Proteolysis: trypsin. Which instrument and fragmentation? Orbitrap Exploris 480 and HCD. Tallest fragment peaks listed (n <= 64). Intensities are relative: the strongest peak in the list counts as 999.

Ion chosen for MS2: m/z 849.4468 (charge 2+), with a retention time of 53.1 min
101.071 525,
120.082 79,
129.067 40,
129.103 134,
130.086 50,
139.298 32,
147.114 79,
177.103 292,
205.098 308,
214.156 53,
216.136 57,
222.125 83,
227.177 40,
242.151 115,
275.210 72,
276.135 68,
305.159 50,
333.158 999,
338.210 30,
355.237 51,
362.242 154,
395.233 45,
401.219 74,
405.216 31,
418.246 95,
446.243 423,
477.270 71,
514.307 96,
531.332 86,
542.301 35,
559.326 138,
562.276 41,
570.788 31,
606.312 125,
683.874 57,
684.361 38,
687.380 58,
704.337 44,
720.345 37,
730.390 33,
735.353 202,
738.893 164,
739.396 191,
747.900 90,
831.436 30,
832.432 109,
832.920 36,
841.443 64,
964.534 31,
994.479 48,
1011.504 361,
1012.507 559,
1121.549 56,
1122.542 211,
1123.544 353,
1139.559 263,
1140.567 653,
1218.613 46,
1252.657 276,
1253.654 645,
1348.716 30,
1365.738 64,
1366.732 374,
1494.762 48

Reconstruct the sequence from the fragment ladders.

The precursor ion (m/z 849.4468, charge 2+) has a neutral mass of 1696.879 Da.

y series, read from the C-terminus, beginning at water plus a proton (19.018):
y1 147.114: +128.096 = K
y2 275.210: +128.096 = K
y3 362.242: +87.032 = S
y4 477.270: +115.028 = D
y5 606.312: +129.042 = E
y6 735.353: +129.041 = E
y8 1011.504: +276.151 = perhaps L/I + Y (order unknown)
y9 1139.559: +128.055 = Q
y10 1252.657: +113.098 = L/I
y11 1365.738: +113.081 = L/I
Delta (MH+ - last y): 332.15 = an open gap

Reading from the N-terminal end, the b series starts at a proton (1.007):
b2 205.098: +204.091 = perhaps F + G (order unknown)
b3 333.158: +128.060 = Q
b4 446.243: +113.085 = L/I
b5 559.326: +113.083 = L/I
b6 687.380: +128.054 = Q

Together the steps give [gap 204.091]QLLQ[gap 276.151]EEDSKK, with each open stretch written as its mass. I and L are not distinguished.

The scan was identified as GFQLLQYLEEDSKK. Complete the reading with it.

GF weighs 204.090, for the gap of 204.091.
YL weighs 276.147, for the gap of 276.151.
The peptide's calculated mass is 1696.867 Da.

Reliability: 0.99
Assigned peaks: b3 = 333.158 | imm. Q = 101.071 | b4 = 446.243 | y8 = 1011.504 | b2 = 205.098 | a2 = 177.103 | y10 = 1252.657 | y9 = 1139.559 | y9-NH3 = 1122.542 | y6 = 735.353 | y12-NH3++ M+1 = 739.396 | y12-NH3++ = 738.893 | y3 = 362.242 | b5 = 559.326 | y1-H2O = 129.103 | y5 = 606.312 | int QL = 242.151 | b7-H2O = 832.432 | a4 = 418.246 | a5 = 531.332 | imm. F = 120.082 | y1 = 147.114 | y2 = 275.210 | y4 = 477.270 | int FQ = 276.135 | y11 = 1365.738 | b6 = 687.380 | int SK = 216.136 | y9-H2O = 1121.549 | int QL-CO = 214.156 | int QLL = 355.237 | y1-NH3 = 130.086 | a3 = 305.159 | y8-NH3 = 994.479 | int LL = 227.177 | b5-NH3 = 542.301 | int LQY = 405.216 | y11-NH3 = 1348.716